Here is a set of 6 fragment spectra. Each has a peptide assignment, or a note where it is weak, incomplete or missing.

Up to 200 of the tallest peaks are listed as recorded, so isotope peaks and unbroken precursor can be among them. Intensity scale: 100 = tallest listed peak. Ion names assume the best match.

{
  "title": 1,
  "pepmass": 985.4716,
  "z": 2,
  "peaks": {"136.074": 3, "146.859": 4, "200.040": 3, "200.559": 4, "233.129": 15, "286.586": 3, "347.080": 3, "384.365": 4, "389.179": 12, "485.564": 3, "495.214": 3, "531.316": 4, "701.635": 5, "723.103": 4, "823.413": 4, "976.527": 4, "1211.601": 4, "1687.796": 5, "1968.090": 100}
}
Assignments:
b4	389.18
y6	823.41
imm. Y	136.07
Leading candidate: YAPGAGGSATWAGQNFRMK (confidence 50%)

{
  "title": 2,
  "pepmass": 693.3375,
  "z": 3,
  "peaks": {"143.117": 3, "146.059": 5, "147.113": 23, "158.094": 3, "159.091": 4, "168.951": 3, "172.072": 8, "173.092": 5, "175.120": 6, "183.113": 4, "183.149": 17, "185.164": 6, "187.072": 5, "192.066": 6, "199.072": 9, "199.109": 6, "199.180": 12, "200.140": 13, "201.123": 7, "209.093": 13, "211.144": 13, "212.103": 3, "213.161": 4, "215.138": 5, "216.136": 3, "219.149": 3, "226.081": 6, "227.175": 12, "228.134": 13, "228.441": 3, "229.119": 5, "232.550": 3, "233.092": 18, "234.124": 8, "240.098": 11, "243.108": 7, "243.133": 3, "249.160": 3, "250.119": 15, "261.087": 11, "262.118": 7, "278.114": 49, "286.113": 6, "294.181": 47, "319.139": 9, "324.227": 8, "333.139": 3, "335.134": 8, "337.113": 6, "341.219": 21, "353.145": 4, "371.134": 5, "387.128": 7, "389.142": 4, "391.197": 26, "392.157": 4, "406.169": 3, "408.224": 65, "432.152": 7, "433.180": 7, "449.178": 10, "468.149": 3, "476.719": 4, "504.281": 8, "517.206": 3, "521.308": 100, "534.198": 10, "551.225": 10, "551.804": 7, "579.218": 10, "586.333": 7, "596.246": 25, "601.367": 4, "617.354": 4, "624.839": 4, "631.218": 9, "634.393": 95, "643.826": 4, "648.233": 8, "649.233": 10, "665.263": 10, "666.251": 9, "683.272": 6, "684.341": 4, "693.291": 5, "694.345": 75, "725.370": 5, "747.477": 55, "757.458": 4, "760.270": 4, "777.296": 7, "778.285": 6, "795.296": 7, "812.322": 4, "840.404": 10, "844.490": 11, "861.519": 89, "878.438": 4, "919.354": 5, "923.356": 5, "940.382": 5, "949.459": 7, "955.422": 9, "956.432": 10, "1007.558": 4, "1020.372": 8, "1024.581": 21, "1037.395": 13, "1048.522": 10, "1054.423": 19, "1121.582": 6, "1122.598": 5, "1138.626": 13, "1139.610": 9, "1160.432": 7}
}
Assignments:
y4	521.31
y5	634.39
y7	861.52
y3	408.22
y6	747.48
b2	278.11
y2	294.18
y3-NH3	391.20
b5	596.25
y1	147.11
y8	1024.58
int NLL	341.22
b9	1054.42
a2	250.12
int NL	228.13
b9-NH3	1037.40
y9	1138.63
int NL-CO	200.14
int LL	227.18
int LL-CO	199.18
y7-NH3	844.49
b2-NH3	261.09
b5-NH3	579.22
b4	449.18
b6-H2O	665.26
b6-NH3	666.25
int GNF	319.14
b3	335.13
int NF-CO	234.12
y4-NH3	504.28
int NG	172.07
y16-NH3++	949.46
int QN	243.11
b7-NH3	795.30
int NF	262.12
int NGNF	433.18
b4-NH3	432.15
b6	683.27
int NGN	286.11
b8-NH3	923.36
b8	940.38
b7	812.32
y8-NH3	1007.56
int NYN	392.16
int QNY	406.17
Leading candidate: YNGNFSEQNYNLLLNFK (confidence 99%)
Mods: none
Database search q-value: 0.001

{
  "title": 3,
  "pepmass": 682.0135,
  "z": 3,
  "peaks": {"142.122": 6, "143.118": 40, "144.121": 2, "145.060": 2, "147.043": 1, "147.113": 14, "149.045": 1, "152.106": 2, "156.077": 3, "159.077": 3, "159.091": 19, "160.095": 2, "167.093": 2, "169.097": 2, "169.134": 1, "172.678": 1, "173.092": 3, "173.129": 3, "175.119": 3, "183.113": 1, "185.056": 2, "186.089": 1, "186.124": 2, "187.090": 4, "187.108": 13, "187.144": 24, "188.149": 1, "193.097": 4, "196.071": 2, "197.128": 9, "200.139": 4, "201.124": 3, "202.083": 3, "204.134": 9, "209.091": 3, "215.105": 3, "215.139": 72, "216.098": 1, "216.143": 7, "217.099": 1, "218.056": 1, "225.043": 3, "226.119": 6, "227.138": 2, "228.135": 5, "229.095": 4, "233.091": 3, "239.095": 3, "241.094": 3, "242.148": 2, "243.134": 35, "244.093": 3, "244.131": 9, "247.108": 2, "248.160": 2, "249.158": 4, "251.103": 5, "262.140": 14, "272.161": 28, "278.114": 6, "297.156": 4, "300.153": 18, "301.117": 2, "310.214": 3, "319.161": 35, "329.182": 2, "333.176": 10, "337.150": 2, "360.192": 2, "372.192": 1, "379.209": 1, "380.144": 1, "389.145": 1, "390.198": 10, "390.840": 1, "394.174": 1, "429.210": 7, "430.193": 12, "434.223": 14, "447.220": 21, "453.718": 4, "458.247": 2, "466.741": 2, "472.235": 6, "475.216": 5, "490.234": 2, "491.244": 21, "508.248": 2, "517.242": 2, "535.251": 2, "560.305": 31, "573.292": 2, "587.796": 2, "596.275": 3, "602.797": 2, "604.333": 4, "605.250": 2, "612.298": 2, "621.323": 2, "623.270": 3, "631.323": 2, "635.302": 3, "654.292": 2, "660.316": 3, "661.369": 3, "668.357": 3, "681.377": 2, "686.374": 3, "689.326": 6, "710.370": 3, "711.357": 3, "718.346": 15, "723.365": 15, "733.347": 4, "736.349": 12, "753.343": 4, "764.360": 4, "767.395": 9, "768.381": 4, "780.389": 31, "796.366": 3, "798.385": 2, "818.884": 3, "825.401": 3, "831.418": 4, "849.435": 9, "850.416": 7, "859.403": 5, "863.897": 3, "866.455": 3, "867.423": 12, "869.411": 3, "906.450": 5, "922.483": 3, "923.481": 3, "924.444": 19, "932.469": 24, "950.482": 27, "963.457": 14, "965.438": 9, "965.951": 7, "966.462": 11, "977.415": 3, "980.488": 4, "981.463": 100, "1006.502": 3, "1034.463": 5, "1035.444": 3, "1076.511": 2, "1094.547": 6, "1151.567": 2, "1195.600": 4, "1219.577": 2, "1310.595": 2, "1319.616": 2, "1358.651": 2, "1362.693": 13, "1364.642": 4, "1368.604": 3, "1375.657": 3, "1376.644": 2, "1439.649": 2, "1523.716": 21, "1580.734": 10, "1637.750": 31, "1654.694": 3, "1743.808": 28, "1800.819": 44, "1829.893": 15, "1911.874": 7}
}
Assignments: none made
Leading candidate: unassigned

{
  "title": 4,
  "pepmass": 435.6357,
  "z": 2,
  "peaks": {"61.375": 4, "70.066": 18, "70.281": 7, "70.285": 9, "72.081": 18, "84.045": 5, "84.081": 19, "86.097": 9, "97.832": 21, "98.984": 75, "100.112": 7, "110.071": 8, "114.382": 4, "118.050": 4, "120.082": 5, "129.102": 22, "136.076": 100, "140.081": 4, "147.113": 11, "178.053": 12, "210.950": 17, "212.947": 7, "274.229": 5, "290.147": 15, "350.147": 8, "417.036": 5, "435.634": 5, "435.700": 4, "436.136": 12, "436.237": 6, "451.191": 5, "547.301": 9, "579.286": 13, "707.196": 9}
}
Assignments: none made
Leading candidate: no reliable match

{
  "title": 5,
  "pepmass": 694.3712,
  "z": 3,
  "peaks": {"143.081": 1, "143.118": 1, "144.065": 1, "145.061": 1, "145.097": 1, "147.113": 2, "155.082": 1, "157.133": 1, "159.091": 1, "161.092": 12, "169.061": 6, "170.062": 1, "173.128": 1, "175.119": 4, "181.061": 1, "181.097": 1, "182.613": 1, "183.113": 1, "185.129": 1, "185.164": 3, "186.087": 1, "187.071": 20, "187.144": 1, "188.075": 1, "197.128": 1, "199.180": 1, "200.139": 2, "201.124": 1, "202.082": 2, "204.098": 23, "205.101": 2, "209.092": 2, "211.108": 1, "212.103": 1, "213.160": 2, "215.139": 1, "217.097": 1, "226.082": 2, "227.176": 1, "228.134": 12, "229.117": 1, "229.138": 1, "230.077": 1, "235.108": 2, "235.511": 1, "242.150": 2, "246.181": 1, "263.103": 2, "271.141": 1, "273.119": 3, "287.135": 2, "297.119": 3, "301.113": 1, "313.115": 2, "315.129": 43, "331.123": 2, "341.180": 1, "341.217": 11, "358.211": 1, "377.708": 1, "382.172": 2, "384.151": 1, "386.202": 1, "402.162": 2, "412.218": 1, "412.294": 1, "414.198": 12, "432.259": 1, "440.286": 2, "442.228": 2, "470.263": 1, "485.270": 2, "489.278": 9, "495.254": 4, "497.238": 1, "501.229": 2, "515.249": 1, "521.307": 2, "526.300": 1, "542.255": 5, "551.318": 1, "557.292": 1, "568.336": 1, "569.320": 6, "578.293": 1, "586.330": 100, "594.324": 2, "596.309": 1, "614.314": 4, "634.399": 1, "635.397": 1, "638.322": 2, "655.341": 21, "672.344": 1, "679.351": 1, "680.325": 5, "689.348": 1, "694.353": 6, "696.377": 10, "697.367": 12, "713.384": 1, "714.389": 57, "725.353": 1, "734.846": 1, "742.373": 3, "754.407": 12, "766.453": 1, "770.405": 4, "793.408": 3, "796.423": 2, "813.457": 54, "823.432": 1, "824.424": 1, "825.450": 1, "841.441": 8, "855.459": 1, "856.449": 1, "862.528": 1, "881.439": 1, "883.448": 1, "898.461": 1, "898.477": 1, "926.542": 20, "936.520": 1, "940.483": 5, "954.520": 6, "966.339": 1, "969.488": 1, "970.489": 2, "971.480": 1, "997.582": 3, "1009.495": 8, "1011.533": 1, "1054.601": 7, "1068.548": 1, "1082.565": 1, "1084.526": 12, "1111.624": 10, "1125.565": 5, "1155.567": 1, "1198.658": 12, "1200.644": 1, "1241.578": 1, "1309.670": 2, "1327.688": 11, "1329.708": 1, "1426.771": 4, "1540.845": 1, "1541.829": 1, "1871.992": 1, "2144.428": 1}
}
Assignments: none made
Leading candidate: unassigned

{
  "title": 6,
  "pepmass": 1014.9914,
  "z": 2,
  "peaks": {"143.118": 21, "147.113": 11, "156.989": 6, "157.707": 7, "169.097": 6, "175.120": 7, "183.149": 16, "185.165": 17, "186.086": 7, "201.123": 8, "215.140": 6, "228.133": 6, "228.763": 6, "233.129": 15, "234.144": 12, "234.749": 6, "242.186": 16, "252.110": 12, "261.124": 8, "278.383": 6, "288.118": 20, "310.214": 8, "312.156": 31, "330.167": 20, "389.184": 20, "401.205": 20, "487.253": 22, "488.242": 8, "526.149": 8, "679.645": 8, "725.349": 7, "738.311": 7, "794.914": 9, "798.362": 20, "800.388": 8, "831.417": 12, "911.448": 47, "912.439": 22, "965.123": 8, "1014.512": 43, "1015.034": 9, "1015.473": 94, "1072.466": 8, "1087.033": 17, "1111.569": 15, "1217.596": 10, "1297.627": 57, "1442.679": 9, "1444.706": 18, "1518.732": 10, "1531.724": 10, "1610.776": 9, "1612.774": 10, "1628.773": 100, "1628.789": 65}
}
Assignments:
y15	1628.77
y12	1297.63
y8	911.45
b3-H2O	312.16
y7	798.36
int SEA	288.12
b3	330.17
b4	401.21
int PSFG	389.18
y13	1444.71
y10	1111.57
y2	234.14
y1	147.11
y14	1531.72
y15-H2O	1610.78
b2	201.12
int IN	228.13
int AP	169.10
Leading candidate: LSEAPSFGESIINYDATSK (confidence 99%)
Mods: none
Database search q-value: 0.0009

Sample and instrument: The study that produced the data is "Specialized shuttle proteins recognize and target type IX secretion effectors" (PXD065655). Source organism: Flavobacterium johnsoniae. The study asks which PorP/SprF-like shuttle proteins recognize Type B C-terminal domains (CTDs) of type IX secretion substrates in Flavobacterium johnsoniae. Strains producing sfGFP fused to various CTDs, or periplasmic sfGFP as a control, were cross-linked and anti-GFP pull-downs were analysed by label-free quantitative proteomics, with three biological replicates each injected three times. Cells cross-linked with DSSO, lysed in DDM, anti-GFP agarose pull-down, short SDS-PAGE stacking, in-gel trypsin digest; nanoLC C18 50 cm, Q Exactive Plus, data-dependent top-10 HCD, label-free quantification. Proteins were subjected to digestion with trypsin. Spectra were acquired on Q Exactive Plus. Where isotope peaks gave a fragment's charge, it was converted to its singly charged m/z.